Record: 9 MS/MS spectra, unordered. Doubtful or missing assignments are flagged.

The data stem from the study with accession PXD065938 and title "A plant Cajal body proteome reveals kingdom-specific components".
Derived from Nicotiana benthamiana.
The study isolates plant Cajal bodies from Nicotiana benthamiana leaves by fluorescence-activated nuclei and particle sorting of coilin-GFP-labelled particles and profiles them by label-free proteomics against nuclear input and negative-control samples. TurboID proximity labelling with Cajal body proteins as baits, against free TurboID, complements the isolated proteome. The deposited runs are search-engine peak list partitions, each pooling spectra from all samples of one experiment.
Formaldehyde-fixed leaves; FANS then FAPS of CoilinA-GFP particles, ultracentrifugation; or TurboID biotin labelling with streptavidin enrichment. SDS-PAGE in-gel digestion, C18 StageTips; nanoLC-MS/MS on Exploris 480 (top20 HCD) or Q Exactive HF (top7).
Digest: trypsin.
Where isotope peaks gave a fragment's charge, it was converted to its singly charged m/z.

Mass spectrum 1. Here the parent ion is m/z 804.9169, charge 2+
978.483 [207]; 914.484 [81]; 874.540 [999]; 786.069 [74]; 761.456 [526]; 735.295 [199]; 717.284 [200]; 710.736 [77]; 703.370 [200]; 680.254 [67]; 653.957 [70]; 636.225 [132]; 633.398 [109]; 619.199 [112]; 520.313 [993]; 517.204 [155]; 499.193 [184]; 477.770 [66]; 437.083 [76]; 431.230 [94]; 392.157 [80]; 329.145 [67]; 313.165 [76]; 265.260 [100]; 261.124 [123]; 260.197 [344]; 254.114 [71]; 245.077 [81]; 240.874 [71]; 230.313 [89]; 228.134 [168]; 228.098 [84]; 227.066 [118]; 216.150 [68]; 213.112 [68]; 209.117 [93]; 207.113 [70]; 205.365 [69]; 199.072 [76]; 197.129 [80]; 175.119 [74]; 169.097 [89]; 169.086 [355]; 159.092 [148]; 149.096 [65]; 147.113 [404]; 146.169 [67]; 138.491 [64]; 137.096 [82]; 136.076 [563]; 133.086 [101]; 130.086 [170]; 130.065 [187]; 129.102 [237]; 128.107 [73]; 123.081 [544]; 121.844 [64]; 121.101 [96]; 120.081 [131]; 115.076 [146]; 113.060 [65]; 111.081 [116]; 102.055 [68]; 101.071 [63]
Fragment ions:
147.113	y1
260.197	y2
520.313	y4
633.398	y5
761.456	y7
874.540	y8
245.077	b2
636.225	b5
735.295	b6
129.102	y1-H2O
130.086	y1-NH3
227.066	b2-H2O
619.199	b5-NH3
717.284	b6-H2O
102.055	a1
261.124	int. PY
392.157	int. YNN
136.076	imm. Y
Best candidate: (+42.01)-SDYNNVIGALPYLK (confidence 85%)

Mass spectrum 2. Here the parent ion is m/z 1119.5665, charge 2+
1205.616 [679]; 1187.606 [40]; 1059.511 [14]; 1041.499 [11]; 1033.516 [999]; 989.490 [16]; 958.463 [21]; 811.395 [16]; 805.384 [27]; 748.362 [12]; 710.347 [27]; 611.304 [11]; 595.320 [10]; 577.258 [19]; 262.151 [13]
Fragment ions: none made
Best candidate: not identified

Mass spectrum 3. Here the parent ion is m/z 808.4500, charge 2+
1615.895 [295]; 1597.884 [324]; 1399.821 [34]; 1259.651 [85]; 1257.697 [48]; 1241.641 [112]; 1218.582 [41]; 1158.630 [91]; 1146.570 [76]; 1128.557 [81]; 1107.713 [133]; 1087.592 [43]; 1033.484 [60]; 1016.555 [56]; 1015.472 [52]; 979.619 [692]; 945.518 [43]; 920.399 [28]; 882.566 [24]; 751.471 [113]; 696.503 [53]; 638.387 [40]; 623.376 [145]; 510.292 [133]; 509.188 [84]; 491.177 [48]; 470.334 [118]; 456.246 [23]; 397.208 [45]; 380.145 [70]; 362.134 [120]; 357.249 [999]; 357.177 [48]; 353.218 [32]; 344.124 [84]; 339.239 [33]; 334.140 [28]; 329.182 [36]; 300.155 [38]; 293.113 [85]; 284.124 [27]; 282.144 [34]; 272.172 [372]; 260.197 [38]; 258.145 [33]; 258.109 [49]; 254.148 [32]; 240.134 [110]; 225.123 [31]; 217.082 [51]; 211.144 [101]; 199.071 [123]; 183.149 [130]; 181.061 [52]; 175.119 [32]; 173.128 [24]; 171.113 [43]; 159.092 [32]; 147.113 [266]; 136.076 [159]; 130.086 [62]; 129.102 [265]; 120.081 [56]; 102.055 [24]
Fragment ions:
147.113	y1
260.197	y2
357.249	y3
470.334	y4
696.503	y6
882.566	y8
979.619	y9
1107.713	y10
1399.821	y12
217.082	b2
380.145	b3
509.188	b4
920.399	b8
1033.484	b9
1146.570	b10
1259.651	b11
129.102	y1-H2O
130.086	y1-NH3
339.239	y3-H2O
199.071	b2-H2O
362.134	b3-H2O
491.177	b4-H2O
1015.472	b9-H2O
1128.557	b10-H2O
1241.641	b11-H2O
102.055	a1
1615.895	precursor
183.149	int. IP-CO
211.144	int. IP
240.134	int. EK-H2O
258.145	int. EK
284.124	int. PAD
293.113	int. YE
300.155	int. ADL
397.208	int. PADL
510.292	int. PADLI
623.376	int. PADLII
136.076	imm. Y
Best candidate: (+42.01)-SSYEKPADLIIPIK (confidence 75%)

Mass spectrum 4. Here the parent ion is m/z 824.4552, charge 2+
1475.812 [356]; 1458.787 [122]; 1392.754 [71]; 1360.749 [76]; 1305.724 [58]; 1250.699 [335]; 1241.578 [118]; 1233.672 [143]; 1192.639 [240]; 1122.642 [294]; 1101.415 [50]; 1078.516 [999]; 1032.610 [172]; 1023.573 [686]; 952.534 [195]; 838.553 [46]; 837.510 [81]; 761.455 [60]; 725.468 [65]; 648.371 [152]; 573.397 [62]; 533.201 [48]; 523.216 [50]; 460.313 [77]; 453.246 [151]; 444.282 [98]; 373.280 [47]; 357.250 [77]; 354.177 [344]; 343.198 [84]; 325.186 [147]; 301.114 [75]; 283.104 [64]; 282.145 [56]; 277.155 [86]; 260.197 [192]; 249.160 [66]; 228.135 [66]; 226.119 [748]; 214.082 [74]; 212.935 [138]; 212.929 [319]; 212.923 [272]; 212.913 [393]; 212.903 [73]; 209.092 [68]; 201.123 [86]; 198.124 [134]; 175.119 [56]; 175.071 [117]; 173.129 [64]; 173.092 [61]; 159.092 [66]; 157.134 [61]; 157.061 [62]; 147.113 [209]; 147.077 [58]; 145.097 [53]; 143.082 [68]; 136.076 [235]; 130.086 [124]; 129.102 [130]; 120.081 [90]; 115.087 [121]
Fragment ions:
147.113	y1
260.197	y2
357.250	y3
444.282	y4
648.371	y6
761.455	y7
1032.610	y10
1192.639	y11
1305.724	y12
1392.754	y13
143.082	b2
343.198	b4
129.102	y1-H2O
130.086	y1-NH3
325.186	b4-H2O
115.087	a2
120.081	imm. F
Best candidate: AALSLC(+57.02)GTILGFSPLK (confidence 90%)

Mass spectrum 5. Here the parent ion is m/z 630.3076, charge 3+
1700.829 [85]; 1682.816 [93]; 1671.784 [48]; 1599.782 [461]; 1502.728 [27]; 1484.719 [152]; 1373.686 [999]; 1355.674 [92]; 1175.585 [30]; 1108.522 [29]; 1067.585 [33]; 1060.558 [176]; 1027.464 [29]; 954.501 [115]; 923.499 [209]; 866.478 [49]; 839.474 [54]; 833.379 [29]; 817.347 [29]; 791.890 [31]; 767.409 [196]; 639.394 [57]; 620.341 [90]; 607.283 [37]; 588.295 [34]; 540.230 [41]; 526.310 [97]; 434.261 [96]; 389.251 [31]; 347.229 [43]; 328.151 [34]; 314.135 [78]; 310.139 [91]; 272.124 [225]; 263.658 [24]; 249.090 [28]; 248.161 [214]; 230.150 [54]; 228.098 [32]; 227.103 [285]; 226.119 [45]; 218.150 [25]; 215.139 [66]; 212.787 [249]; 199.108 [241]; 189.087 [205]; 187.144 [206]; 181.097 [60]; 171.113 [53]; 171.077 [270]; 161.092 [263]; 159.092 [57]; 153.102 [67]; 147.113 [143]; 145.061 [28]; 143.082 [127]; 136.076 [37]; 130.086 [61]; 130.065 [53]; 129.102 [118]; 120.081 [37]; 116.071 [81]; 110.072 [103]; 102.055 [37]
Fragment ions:
147.113	y1
248.161	y2
347.229	y3
434.261	y4
620.341	y5
767.409	y6
866.478	y7
923.499	y8
1060.558	y9
1175.585	y10
588.295	y10++
1373.686	y12
1502.728	y13
1599.782	y14
1700.829	y15
189.087	b2
129.102	y1-H2O
130.086	y1-NH3
230.150	y2-H2O
116.071	y2-NH3++
1355.674	y12-H2O
1484.719	y13-H2O
1682.816	y15-H2O
171.077	b2-H2O
272.124	b3-H2O
161.092	a2
171.113	int. TP-CO
181.097	int. TP-H2O
199.108	int. TP
227.103	int. PE
310.139	int. TPE-H2O
314.135	int. PTD
328.151	int. TPE
540.230	int. PEPTD
607.283	int. PTDHGV
102.055	imm. E
110.072	imm. H
120.081	imm. F
159.092	imm. W
Best candidate: TSTPEPTDHGVFWSVTK (confidence 75%)

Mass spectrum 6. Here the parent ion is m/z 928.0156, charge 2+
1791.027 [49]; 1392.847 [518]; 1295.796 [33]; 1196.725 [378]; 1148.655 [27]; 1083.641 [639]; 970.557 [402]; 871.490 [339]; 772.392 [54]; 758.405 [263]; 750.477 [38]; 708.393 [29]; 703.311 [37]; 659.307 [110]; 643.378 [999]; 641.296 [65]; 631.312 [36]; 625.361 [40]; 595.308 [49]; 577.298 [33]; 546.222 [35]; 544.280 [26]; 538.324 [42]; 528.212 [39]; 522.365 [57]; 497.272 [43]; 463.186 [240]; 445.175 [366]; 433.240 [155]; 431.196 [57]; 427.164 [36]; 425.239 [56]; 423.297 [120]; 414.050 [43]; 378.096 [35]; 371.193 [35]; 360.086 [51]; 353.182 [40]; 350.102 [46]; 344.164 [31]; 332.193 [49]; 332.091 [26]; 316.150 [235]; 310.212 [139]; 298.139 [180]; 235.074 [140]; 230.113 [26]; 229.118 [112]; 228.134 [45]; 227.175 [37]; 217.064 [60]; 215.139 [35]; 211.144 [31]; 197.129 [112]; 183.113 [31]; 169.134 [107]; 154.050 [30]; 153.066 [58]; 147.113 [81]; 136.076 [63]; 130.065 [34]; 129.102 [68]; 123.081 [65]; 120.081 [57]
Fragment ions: none made
Best candidate: no peptide assigned

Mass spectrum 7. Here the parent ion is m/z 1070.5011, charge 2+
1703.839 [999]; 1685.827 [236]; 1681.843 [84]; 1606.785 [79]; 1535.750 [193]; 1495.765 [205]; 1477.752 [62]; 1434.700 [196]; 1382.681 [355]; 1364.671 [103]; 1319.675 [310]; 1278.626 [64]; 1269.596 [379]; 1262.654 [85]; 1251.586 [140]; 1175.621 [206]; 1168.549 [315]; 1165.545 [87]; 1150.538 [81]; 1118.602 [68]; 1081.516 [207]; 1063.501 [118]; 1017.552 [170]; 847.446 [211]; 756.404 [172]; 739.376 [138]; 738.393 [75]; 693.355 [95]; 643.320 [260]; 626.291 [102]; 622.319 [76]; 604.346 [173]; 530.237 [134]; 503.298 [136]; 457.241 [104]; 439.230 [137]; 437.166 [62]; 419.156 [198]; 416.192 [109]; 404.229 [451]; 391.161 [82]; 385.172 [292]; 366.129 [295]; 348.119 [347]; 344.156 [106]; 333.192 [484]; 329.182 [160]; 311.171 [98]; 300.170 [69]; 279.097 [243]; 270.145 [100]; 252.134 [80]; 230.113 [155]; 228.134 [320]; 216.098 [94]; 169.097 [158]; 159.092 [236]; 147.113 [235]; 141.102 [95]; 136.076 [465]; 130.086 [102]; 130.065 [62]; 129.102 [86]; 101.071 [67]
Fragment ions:
147.113	y1
333.192	y2
404.229	y3
503.298	y4
604.346	y5
847.446	y7
1017.552	y9
1118.602	y10
1175.621	y11
1262.654	y12
1319.675	y13
1434.700	y14
1535.750	y15
1606.785	y16
1703.839	y17
279.097	b2
366.129	b3
437.166	b4
129.102	y1-H2O
130.086	y1-NH3
1685.827	y17-H2O
348.119	b3-H2O
419.156	b4-H2O
141.102	int. AP-CO
169.097	int. AP
216.098	int. GTG
228.134	int. GLG
252.134	int. PAT-H2O
270.145	int. PAT
329.182	int. GTGL
385.172	int. PATD
136.076	imm. Y
159.092	imm. W
Best candidate: YDSAPATDGSGTGLGWTVAWK (confidence 75%)

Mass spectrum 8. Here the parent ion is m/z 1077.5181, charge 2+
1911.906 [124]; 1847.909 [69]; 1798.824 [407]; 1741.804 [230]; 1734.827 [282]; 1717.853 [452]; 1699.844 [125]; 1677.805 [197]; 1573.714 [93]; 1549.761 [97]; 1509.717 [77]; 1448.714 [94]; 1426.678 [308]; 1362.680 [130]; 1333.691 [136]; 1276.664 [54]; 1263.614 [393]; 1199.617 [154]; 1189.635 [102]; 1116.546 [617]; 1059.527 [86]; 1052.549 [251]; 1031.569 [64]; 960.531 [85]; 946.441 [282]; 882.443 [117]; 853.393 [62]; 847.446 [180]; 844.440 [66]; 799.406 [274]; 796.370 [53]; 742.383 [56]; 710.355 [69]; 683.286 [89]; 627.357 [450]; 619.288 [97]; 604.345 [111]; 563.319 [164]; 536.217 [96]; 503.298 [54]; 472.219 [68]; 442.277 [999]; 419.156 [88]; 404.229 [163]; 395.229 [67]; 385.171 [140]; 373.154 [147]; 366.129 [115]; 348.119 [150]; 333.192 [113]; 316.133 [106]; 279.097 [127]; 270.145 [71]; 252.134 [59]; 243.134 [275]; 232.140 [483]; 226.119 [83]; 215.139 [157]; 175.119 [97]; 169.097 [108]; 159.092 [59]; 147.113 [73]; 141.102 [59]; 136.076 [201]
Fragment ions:
175.119	y1
232.140	y2
442.277	y4
627.357	y6
742.383	y7
799.406	y8
946.441	y9
1059.527	y10
1116.546	y11
1263.614	y12
1426.678	y13
1573.714	y14
1741.804	y16
1798.824	y17
1911.906	y18
243.134	b2
882.443	y9-CH4SO
1052.549	y11-CH4SO
1199.617	y12-CH4SO
1362.680	y13-CH4SO
1509.717	y14-CH4SO
1677.805	y16-CH4SO
1734.827	y17-CH4SO
1847.909	y18-CH4SO
395.229	b4-H2O
563.319	b6-H2O
710.355	b7-H2O
215.139	a2
141.102	int. PA-CO
169.097	int. PA
226.119	int. QP
316.133	int. PAM(+15.99)
373.154	int. GPAM(+15.99)
683.286	int. PAM(+15.99)YFG
136.076	imm. Y
Best candidate: ELIGPAM(+15.99)YFGLM(+15.99)GDGQPIGR (confidence 75%)

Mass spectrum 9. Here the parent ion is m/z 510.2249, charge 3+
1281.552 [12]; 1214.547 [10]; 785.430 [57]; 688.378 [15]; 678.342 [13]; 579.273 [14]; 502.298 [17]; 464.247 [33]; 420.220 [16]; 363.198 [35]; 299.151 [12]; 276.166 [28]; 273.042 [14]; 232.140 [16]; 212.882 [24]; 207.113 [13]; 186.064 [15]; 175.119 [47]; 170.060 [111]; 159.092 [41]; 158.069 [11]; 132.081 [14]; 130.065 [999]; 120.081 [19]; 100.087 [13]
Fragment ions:
175.119	y1
276.166	y2
363.198	y3
464.247	y4
579.273	y5
678.342	y6
159.092	imm. W
Best candidate: WELLQQVDTSTR, carrying an iron(III) ion in place of three protons (+52.911 Da) at an undetermined site (confidence 40%)